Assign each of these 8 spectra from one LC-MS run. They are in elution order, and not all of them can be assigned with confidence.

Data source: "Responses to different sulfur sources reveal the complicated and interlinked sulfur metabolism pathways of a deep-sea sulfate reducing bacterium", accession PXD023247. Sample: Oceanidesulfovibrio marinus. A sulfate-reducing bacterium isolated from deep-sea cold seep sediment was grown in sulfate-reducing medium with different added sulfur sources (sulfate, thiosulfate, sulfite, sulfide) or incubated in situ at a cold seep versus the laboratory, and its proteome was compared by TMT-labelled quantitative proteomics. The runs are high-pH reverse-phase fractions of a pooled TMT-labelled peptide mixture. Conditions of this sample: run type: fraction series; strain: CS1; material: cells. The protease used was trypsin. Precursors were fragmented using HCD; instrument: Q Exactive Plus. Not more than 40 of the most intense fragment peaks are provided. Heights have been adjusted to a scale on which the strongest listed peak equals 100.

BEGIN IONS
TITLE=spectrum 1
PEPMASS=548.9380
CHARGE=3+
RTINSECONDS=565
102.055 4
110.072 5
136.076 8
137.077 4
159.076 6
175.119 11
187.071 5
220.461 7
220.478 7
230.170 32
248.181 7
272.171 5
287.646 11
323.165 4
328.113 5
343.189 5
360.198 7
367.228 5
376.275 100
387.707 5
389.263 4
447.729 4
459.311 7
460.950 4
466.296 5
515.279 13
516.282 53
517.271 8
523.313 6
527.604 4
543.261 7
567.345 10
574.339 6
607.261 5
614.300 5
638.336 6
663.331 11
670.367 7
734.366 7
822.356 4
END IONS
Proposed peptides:
  (tmt)-HVTPDDAAGNNM(ox)R with an M+2 precursor [low, 45%]
Identified fragments: y1 +R 175.119 | y5 607.261 | b1 +(tmt)-H 367.228 | b2 +V 466.296 | b3 +T 567.345 | b6++ +PDD 447.729 | y5-CH4SO 543.261 | y6-CH4SO 614.300 | imm H 110.072 | whole tag 230.170

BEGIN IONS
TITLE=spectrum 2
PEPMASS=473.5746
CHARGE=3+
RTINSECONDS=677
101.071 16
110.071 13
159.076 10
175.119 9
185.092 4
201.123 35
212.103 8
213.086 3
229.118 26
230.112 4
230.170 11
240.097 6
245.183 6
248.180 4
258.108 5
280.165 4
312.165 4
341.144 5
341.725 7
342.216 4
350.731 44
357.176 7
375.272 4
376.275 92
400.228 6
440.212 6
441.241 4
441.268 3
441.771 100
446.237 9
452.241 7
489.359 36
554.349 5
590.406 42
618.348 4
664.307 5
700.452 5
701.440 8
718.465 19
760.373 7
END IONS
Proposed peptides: unknown

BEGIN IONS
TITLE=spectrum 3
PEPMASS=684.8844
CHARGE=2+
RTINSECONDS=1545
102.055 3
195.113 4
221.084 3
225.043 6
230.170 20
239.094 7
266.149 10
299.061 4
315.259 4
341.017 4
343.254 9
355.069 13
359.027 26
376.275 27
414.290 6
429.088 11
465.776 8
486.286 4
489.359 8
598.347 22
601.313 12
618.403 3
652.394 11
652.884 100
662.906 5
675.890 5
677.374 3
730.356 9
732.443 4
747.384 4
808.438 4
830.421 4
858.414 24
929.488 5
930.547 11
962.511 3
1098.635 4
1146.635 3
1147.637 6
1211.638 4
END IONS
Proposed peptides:
  (tmt)-LAM(ox)GPYDK(tmt) [moderate, 65%]
Identified fragments: y1 +K(tmt) 376.275 | y5 808.438 | b1 +(tmt)-L 343.254 | b2 +A 414.290 | y7-CH4SO 962.511 | b7-CH4SO 929.488 | a1 315.259 | parent-CH4SO++ 652.884 | parent-H2O++ 675.890 | whole tag 230.170

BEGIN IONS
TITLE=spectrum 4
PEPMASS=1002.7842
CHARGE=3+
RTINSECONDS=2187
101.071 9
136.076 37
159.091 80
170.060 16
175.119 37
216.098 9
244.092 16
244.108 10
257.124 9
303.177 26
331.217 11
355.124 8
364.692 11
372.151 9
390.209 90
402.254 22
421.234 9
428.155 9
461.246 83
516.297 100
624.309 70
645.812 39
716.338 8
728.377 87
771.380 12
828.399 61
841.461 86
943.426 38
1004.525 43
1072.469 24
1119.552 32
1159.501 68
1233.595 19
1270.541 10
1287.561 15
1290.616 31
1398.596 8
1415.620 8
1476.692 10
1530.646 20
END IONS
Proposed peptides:
  (tmt)-TANPDLYDNGWDQQSEDGFYASQR [very high, 99%]
Precursor mass error: +1.4 ppm | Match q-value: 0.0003 | Protein match: Outer membrane homotrimeric porin (DQK91_00960, A0A6P1ZL49) | Location: 39-62
Identified fragments: y1 +R 175.119 | y2 +Q 303.177 | y3 +S 390.209 | y4 +A 461.246 | y5 +Y 624.309 | y6 +F 771.380 | y7 +G 828.399 | y8 +D 943.426 | y9 +E 1072.469 | y10 +S 1159.501 | y11 +Q 1287.561 | y12 +Q 1415.620 | y13 +D 1530.646 | b1 +(tmt)-T 331.217 | b2 +A 402.254 | b3 +N 516.297 | b5 +PD 728.377 | b6 +L 841.461 | b7 +Y 1004.525 | b8 +D 1119.552 | b9 +N 1233.595 | b10 +G 1290.616 | b11 +W 1476.692 | y11-NH3 1270.541 | y12-NH3 1398.596 | internal QS 216.098 | internal DQ 244.092 | internal GW 244.108 | internal QQ 257.124 | internal DQQ 372.151 | imm Q 101.071 | imm Y 136.076 | imm W 159.091

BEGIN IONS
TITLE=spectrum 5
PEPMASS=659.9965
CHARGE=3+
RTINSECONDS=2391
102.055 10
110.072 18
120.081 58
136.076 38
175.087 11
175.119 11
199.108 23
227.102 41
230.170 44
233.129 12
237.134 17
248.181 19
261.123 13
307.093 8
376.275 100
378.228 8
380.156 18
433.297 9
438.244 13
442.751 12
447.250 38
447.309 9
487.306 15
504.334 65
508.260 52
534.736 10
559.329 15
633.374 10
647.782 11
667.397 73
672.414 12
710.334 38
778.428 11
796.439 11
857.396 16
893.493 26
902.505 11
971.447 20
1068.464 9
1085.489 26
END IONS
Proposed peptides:
  (tmt)-YDW(ox)FNNPEYQK(tmt) [high, 90%]
Precursor mass error: +0.1 ppm | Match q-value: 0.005
Identified fragments: y1 +K(tmt) 376.275 | y2 +Q 504.334 | y3 +Y 667.397 | y4 +E 796.439 | y5 +P 893.493 | y5++ 447.250 | b2 +(tmt)-YD 508.260 | b3 +W(ox) 710.334 | b4 +F 857.396 | b5 +N 971.447 | b6 +N 1085.489 | y2-NH3 487.306 | y4-H2O 778.428 | y5-H2O++ 438.244 | b6-NH3 1068.464 | internal PE-CO 199.108 | internal PE 227.102 | imm E 102.055 | imm F 120.081 | imm Y 136.076 | whole tag 230.170

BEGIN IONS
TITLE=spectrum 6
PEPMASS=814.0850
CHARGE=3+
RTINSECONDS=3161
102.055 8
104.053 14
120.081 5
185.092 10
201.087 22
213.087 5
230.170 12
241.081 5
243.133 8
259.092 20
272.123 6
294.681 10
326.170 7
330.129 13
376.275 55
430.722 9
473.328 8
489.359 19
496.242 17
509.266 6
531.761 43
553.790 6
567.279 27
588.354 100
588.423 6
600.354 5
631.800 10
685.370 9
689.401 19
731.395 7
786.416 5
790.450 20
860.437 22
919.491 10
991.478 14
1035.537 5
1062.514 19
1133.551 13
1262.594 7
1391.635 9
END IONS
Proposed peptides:
  (tmt)-EQLMEM(ox)AAEELETTPDK(tmt) with an M+1 precursor [moderate, 70%]
  (tmt)-EQLMEMAAEELETTP(ox)DK(tmt) with an M+1 precursor [very low, 15%]
Identified fragments (top candidate): y1 +K(tmt) 376.275 | y3 +PD 588.354 | y3++ 294.681 | y4 +T 689.401 | y5 +T 790.450 | y6 +E 919.491 | b3 +(tmt)-EQL 600.354 | b4 +M 731.395 | b5 +E 860.437 | internal PD-CO 185.092 | internal AE 201.087 | internal PD 213.087 | internal EE-H2O 241.081 | internal EL 243.133 | internal EE 259.092 | internal AAE 272.123 | internal AEE 330.129 | imm E 102.055 | imm M 104.053 | whole tag 230.170

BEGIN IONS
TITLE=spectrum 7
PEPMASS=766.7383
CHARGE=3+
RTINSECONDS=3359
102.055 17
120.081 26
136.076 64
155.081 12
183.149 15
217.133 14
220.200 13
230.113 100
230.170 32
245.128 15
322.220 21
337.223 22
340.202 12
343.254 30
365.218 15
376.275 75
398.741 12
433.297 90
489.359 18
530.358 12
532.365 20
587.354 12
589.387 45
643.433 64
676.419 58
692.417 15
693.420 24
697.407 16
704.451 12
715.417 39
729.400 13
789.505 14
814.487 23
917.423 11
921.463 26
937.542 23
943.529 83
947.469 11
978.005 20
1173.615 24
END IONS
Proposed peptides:
  (tmt)-AIM(ox)VGDDLMFGMEPGIK(tmt) [low, 50%]
Identified fragments: y1 +K(tmt) 376.275 | y2 +I 489.359 | y4 +PG 643.433 | y4++ 322.220 | b7 947.469 | imm E 102.055 | imm F 120.081 | whole tag 230.170

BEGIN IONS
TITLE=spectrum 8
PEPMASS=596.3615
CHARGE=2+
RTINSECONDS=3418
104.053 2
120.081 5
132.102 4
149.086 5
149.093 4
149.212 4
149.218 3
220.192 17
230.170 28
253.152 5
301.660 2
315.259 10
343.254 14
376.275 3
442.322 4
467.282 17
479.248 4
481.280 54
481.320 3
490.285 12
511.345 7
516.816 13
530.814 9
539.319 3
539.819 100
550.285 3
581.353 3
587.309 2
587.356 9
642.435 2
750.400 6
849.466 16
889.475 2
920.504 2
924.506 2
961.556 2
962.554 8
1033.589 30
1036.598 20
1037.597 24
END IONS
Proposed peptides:
  (tmt)-IVSLAPEVL plus a sodium ion in place of a proton (+21.982 Da), site not determined [high, 90%]
Protein match: Large ribosomal subunit protein uL14 (rplN, A0A6P1ZDW1) | Location: 114-122
Identified fragments: y1 +L 132.102 | y4 +PE(na)V 479.248 | y5 +A 550.285 | y7 +SL 750.400 | y8 +V 849.466 | b1 +(tmt)-I 343.254 | b2 +V 442.322 | b4 +SL 642.435 | b7 +APE(na) 961.556 | b3-H2O 511.345 | a1 315.259 | parent-H2O++ 587.356 | whole tag 230.170